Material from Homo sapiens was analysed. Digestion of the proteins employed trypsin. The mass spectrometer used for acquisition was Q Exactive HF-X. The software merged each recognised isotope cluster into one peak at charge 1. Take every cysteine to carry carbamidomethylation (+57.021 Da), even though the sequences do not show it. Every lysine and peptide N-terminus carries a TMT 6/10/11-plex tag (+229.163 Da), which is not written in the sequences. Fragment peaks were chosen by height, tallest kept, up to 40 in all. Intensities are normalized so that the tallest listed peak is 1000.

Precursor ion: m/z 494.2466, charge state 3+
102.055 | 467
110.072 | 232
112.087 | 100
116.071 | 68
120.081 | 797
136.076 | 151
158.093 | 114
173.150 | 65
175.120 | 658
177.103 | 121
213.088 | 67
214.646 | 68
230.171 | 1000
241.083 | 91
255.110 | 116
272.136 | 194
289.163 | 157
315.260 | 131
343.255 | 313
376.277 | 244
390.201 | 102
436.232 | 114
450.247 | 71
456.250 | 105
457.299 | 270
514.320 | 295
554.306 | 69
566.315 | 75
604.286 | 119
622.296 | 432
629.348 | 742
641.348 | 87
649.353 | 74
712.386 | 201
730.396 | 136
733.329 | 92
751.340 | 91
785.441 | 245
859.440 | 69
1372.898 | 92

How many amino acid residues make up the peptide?
Residues: 11.

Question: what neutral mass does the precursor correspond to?
The expression (m/z − 1.00728) × 3 evaluates to 1479.718 Da.

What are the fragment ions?
102.055 is immonium E, 112.087 is immonium R-NH3, 120.081 is immonium F, 158.093 is y_1-NH3+, 175.120 is y_1+, 230.171 is tag ion, 272.136 is y_2-NH3+, 289.163 is y_2+, 315.260 is a_1+, 343.255 is b_1+, 436.232 is y_3+, 457.299 is b_2+, 514.320 is b_3+, 604.286 is y_5-H2O+, 622.296 is y_5+, 629.348 is b_4+, 712.386 is b_5-H2O+, 730.396 is b_5+, 733.329 is y_6-H2O+, 751.340 is y_6+, 859.440 is b_6+

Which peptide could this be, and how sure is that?
LNGDTEEGFNR
Probability: 0.99
Next best: n/a

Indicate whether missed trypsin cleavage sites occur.
No site was missed.